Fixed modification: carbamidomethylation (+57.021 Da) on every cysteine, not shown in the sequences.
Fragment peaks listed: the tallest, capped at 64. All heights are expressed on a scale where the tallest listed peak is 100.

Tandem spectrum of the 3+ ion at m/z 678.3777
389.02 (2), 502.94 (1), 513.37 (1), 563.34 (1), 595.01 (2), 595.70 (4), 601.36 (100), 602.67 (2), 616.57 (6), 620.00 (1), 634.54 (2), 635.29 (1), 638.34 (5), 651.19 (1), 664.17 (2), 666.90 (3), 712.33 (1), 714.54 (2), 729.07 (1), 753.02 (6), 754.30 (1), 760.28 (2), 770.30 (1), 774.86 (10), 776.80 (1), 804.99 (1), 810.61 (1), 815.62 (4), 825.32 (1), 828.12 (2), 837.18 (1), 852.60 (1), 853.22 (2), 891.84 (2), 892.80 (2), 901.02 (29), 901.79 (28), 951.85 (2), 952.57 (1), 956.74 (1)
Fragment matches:
901.02: y17++
601.36: y17+++
ID: MTPGQTGVKEIDALKAVFK - 90%
Elemental formula: C91H153N23O27S
Calculated monoisotopic mass: 2032.1027 Da
Share of listed intensity explained: 54%
Cleavages seen: 1 of 18
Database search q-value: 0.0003
Organism: Rhizobium leguminosarum

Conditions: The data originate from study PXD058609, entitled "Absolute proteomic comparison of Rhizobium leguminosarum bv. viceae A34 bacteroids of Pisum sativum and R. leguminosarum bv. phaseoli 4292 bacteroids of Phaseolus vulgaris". Sample details: material: root nodule bacteroids. Protease: trypsin. Instrument: LTQ Orbitrap (fragmentation by CID). MS2 resolution: low (0.5 m/z tolerance).